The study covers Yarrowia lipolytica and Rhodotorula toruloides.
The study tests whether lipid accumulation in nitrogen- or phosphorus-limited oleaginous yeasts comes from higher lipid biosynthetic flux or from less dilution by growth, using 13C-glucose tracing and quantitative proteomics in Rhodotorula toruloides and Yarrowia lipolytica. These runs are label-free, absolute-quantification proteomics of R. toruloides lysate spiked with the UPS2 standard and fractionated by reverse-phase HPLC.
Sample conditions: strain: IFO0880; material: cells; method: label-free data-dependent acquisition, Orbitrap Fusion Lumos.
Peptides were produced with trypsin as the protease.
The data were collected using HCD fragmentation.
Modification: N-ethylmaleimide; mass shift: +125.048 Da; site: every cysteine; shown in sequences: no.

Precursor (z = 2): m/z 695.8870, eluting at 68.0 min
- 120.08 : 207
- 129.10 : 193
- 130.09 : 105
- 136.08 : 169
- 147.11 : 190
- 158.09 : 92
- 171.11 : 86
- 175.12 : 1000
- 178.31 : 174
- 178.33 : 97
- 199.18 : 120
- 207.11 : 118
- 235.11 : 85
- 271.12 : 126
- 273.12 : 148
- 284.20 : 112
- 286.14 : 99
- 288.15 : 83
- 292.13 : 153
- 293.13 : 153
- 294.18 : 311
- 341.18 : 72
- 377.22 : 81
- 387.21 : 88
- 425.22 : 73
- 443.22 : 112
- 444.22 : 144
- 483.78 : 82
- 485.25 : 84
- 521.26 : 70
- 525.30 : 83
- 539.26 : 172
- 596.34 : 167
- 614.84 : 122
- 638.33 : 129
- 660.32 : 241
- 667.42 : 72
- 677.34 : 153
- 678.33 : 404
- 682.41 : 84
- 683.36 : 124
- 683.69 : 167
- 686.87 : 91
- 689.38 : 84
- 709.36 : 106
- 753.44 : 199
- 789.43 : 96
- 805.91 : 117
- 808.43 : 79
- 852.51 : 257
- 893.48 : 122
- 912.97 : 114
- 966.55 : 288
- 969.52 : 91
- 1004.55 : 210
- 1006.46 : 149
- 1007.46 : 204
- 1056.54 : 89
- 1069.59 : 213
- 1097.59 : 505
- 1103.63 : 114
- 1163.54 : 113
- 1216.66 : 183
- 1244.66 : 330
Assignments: y1 +K 147.11 | y2 +F 294.18 | y3 +M 425.22 | y5 +GG 539.26 | y6 +V 638.33 | y7 +A 709.36 | y8 +V 808.43 | y10 +PV 1004.55 | y11 +V 1103.63 | b2 +MR 288.15 | b3 +V 387.21 | b6 +PVV 682.41 | b7 +A 753.44 | b7++ 377.22 | b8 +V 852.51 | b10 +GG 966.55 | b10++ 483.78 | b11 +M 1097.59 | b12 +F 1244.66 | y1-H2O 129.10 | y1-NH3 130.09 | b2-NH3 271.12 | a11 1069.59 | a12 1216.66 | parent-H2O++ 686.87 | imm(F) 120.08
Proposed peptides:
1. MRVPVVAVGGMFK: 99%
Mods: none
Elemental formula: C63H107N17O14S2
Error: -2.2 ppm
Intensity explained: 44%
Measured neutral mass: 1389.759 Da
Residues the ladder does not order: M1-R2, P4-V5